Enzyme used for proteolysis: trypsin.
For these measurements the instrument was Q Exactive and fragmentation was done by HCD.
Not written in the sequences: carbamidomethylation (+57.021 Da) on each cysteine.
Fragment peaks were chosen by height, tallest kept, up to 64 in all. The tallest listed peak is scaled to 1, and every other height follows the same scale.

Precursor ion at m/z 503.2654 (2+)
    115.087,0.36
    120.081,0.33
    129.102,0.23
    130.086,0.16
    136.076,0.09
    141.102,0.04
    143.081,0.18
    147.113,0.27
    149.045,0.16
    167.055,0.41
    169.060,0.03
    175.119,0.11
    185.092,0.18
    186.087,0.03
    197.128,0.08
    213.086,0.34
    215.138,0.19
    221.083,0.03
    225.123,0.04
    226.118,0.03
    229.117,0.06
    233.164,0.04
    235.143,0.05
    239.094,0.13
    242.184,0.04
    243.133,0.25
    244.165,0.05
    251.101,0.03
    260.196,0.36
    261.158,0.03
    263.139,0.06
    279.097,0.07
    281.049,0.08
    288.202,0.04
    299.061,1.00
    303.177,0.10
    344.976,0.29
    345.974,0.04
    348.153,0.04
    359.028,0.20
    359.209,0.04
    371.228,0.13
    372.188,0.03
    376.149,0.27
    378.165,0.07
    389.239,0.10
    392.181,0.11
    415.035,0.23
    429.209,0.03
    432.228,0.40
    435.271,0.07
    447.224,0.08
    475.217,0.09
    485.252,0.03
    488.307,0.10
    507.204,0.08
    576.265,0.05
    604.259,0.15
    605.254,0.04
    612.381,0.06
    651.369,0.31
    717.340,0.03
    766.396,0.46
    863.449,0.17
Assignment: AAPDYVELK
Match probability: 99%
Also possible: none
PTMs: none; Chemical formula: C46H72N10O15; Mass error: -1.6 ppm; Share of listed intensity explained: 45%; Backbone bonds with an ion: 7 of 8; Observed mass: 1004.516 Da; Residues the ladder does not order: none
Fragment annotation:
| m/z | ion |
|---|---|
| 766.396 | y6 |
| 432.228 | y7^2+ |
| 115.087 | a2 |
| 260.196 | y2 |
| 651.369 | y5 |
| 147.113 | y1 |
| 376.149 | internal-PDY |
| 129.102 | y1-H2O |
| 143.081 | b2 |
| 863.449 | y7 |
| 130.086 | y1-NH3 |
| 604.259 | internal-PDYVE |
| 371.228 | y3-H2O |
| 392.181 | internal-YVE |
| 389.239 | y3 |
| 488.307 | y4 |
| 475.217 | internal-PDYV |
| 136.076 | Imm-Y |
| 507.204 | internal-DYVE |
| 378.165 | internal-DYV |
| 242.184 | y2-H2O |
| 717.340 | internal-PDYVEL |